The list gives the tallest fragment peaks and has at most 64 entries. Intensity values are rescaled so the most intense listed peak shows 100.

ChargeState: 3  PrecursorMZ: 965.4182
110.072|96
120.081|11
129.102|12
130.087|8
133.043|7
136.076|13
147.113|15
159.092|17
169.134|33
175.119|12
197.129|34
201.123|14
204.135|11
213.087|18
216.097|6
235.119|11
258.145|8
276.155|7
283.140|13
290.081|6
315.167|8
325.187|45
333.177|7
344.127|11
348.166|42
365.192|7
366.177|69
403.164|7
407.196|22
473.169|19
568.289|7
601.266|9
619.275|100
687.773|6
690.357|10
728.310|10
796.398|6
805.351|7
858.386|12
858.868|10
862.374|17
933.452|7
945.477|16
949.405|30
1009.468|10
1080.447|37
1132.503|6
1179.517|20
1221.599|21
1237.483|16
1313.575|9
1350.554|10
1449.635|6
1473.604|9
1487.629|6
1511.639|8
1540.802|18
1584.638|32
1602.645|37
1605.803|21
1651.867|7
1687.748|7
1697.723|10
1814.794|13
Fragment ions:
m/z 147.11: y1 +K
m/z 276.16: y2 +E
m/z 407.20: y3 +M
m/z 619.28: y5 +PD
m/z 805.35: y6 +W
m/z 862.37: y7 +G
m/z 949.41: y8 +S
m/z 1080.45: y9 +M
m/z 1179.52: y10 +V
m/z 366.18: b3 +EVH
m/z 796.40: b7
m/z 933.45: b8 +H
m/z 1313.58: b11 +C[Carbamidomethyl]GY
m/z 1473.60: b12 +C[Carbamidomethyl]
m/z 1602.65: b13 +E
m/z 1814.79: b15 +LV
m/z 129.10: y1-H2O
m/z 130.09: y1-NH3
m/z 258.15: y2-H2O
m/z 601.27: y5-H2O
m/z 348.17: b3-H2O
m/z 1132.50: b10-H2O
m/z 1584.64: b13-H2O
m/z 1697.72: b14-H2O
m/z 201.12: a2
m/z 213.09: int. PD
m/z 235.12: int. HP
m/z 290.08: int. C[Carbamidomethyl]E
m/z 344.13: int. PDM
m/z 403.16: int. C[Carbamidomethyl]EL
m/z 473.17: int. PDME
m/z 568.29: int. PGLYH
m/z 110.07: imm(H)
m/z 133.04: imm(C(cam))
m/z 136.08: imm(Y)
m/z 159.09: imm(W)
Possible sequences:
* EVHPGLYHC[Carbamidomethyl]GYC[Carbamidomethyl]ELVMSGWPDMEK | 99%
Modifications: carbamidomethylation on C9 and carbamidomethylation on C12
Formula: C127H184N32O38S4
Order not fixed by the main ion series: E1-H3, P4-Y7, C9-Y11, P20-D21

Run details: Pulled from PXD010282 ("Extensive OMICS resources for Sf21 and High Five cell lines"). The study covers Spodoptera frugiperda and Trichoplusia ni. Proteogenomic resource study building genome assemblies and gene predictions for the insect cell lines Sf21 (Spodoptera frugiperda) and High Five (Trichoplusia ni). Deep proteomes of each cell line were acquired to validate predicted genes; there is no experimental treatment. Experimental condition: strain: Sf21; material: cells; extract: tryptic peptides, high pH reversed-phase prefractionated; method: MaxQuant Andromeda peak list, HCD FTMS. Digestion of the proteins employed trypsin. Multiply charged fragments may be listed at their singly charged m/z, since the data were charge-deconvoluted.